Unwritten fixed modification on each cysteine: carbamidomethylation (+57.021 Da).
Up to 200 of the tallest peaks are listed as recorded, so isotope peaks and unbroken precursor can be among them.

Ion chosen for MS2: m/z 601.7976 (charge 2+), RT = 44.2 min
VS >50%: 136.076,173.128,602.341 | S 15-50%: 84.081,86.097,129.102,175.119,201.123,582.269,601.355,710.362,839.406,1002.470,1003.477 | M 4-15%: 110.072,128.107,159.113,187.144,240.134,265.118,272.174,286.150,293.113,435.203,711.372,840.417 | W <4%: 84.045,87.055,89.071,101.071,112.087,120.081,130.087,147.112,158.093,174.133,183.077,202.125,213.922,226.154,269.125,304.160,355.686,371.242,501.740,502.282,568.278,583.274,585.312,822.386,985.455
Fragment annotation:
m/z 175.119: y1 +R
m/z 304.160: y2 +E
m/z 435.203: y3 +M
m/z 582.269: y4 +F
m/z 710.362: y5 +K
m/z 355.686: y5^2
m/z 839.406: y6 +E
m/z 1002.470: y7 +Y
m/z 501.740: y7^2
m/z 201.123: b2 +SI
m/z 158.093: y1-17
m/z 286.150: y2-18
m/z 822.386: y6-17
m/z 173.128: a2
m/z 265.118: YE-28 internal
m/z 293.113: YE internal
m/z 568.278: YEKF internal
m/z 84.045: E-18 immonium
m/z 84.081: K-17 immonium
m/z 86.097: L/I immonium
m/z 112.087: R-17 immonium
m/z 120.081: F immonium
m/z 136.076: Y immonium
m/z 174.133: a2 isotope
m/z 202.125: b2 isotope
m/z 583.274: y4 isotope
m/z 840.417: y6 isotope
m/z 1003.477: y7 isotope
Best match: SIYEKFMER
Certainty: confident
Modifications: none
Elemental formula: C54H83N13O16S
Calculated monoisotopic mass: 1201.5801 Da
Error: +0.4 ppm
Intensity explained: 68%
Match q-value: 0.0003
Order taken from the database: S1-I2

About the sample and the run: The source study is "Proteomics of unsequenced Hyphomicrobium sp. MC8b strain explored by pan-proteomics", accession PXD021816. The sample was taken from Hyphomicrobium sp. MC8b. Differential label-free shotgun proteomics of the unsequenced dichloromethane-degrading bacterium Hyphomicrobium sp. MC8b grown with dichloromethane or methanol as sole carbon source (five biological replicates each in the study), searched against a pan-proteome database of 13 Hyphomicrobium genomes. The aim was to identify proteins needed for dichloromethane degradation, notably the DcmA dehalogenase. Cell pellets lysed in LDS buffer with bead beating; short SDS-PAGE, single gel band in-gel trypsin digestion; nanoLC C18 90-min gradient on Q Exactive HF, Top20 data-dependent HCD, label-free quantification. Conditions of this sample: strain: MC8b; material: cells; medium: mineral minimal medium; time: exponential phase; genome: PRJEB40967. The protein sample was treated with trypsin for digestion. Measurements were performed with Q Exactive HF as the instrument.